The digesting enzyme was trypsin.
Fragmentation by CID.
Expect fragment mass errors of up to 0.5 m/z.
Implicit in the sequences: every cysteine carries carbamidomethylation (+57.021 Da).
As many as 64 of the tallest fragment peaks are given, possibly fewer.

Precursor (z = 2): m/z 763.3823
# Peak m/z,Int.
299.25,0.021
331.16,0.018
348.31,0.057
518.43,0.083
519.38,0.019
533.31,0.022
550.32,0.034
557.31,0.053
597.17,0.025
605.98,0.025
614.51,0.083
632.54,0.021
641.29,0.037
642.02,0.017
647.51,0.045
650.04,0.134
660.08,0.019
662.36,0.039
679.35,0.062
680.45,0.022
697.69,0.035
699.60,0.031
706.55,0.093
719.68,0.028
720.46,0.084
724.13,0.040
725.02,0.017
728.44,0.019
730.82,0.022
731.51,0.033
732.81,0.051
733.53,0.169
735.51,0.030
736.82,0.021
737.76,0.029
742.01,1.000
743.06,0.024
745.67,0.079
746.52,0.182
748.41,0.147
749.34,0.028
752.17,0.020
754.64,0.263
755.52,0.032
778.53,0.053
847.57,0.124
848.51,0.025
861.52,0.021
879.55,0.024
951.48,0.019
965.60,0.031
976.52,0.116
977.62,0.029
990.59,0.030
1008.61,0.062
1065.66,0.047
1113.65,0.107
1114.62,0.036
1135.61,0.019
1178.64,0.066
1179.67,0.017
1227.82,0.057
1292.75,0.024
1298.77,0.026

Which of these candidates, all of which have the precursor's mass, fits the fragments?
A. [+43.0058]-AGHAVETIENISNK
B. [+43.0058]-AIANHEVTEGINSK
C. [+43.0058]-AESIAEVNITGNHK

B

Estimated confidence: probable
Peak annotations: [(299.25, "b3"), (348.31, "y3"), (518.43, "y5"), (519.38, "y5 isotope"), (533.31, "b5-NH3"), (550.32, "b5"), (614.51, "y11^2+"), (647.51, "y6"), (650.04, "y12^2+"), (662.36, "b6-NH3"), (679.35, "b6"), (680.45, "b6 isotope"), (706.55, "y13^2+"), (731.51, "y7-NH3"), (748.41, "y7"), (749.34, "y7 isotope"), (754.64, "precursor-H2O^2+"), (778.53, "b7"), (847.57, "y8"), (848.51, "y8 isotope"), (861.52, "b8-H2O"), (879.55, "b8"), (976.52, "y9"), (977.62, "y9 isotope"), (990.59, "b9-H2O"), (1008.61, "b9"), (1065.66, "b10"), (1113.65, "y10"), (1114.62, "y10 isotope"), (1178.64, "b11"), (1179.67, "b11 isotope"), (1227.82, "y11"), (1292.75, "b12"), (1298.77, "y12")]